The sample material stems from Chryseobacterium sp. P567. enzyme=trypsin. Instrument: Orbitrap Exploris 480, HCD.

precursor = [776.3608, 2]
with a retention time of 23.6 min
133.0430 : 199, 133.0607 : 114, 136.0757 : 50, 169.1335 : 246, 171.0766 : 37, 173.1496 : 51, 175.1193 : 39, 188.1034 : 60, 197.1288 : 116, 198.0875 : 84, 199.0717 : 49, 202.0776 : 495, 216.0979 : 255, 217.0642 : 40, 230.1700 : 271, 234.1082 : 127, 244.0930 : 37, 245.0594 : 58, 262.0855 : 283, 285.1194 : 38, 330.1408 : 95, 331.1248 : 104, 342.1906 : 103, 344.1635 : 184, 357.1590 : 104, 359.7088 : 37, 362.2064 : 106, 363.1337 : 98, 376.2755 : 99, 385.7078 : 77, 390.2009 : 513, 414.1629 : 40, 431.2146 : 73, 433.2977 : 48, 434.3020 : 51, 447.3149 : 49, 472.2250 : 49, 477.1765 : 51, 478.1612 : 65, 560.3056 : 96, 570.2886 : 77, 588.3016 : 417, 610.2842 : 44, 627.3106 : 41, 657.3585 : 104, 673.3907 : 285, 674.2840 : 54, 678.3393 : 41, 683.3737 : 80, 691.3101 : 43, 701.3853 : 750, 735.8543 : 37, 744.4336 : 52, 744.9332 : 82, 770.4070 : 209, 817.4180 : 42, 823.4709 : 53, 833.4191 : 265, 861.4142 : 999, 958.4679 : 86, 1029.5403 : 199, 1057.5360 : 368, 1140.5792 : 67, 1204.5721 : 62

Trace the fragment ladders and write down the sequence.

Since the precursor at m/z 776.3608 has charge 2+, its neutral mass is 1550.707 Da.

The y series goes from the C-terminus, and its starting value is water plus a proton (19.018):
y1 133.0607: +114.0429 = N
y2 234.1082: +101.0475 = T
y 691.3101: +457.2019 = a gap that this step does not resolve
Between the last y ion and the whole peptide (MH+): 860.40 = a gap that this step does not resolve

The b-ion series, read from the N-terminus, with a start of 1.007 (one proton):
b1 390.2009: +389.1936 = C(+57.02) with the terminal +229.16
b3 588.3016: +198.1007 = perhaps P + T (order unknown)
b4 701.3853: +113.0837 = L/I
b5 861.4142: +160.0289 = C(+57.02)
b6 958.4679: +97.0537 = P
b7 1057.5360: +99.0681 = V
b8 1204.5721: +147.0361 = M(+15.99)
Gap from the last b ion to MH+ - H2O: 329.13 = a gap that this step does not resolve

Across the two ladders, b 1204.5721 to the complement of y 234.1082: 114.04 = N

What the steps support is [TMT6plex]-C[Carbamidomethyl]<198.1007>LC[Carbamidomethyl]PVM[Oxidation]NTN; they leave the rest open. I and L are not distinguished.

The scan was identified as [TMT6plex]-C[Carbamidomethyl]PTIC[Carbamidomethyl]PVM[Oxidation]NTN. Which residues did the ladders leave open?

PT weighs 198.100, for the gap of 198.1007.
Whole peptide: calculated 1550.709 Da, measured 1550.707.

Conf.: 99%
Fragment matches: 133.0430 imm(C(cam)), 133.0607 y1, 169.1335 int. PV-CO, 197.1288 int. PV, 216.0979 y2-H2O, 230.1700 intact tag, 234.1082 y2, 262.0855 int. M[Oxidation]N, 330.1408 y3-H2O, 331.1248 y3-NH3, 344.1635 int. PVM[Oxidation], 357.1590 int. C[Carbamidomethyl]PV, 362.2064 a1, 363.1337 int. M[Oxidation]NT, 390.2009 b1, 472.2250 int. PTIC[Carbamidomethyl], 477.1765 y4-H2O, 478.1612 y4-NH3, 560.3056 a3, 570.2886 b3-H2O, 588.3016 b3, 627.3106 y6-CH4SO, 673.3907 a4, 674.2840 y6-NH3, 683.3737 b4-H2O, 691.3101 y6, 701.3853 b4, 833.4191 a5, 861.4142 b5, 958.4679 b6, 1029.5403 a7, 1057.5360 b7, 1140.5792 b8-CH4SO, 1204.5721 b8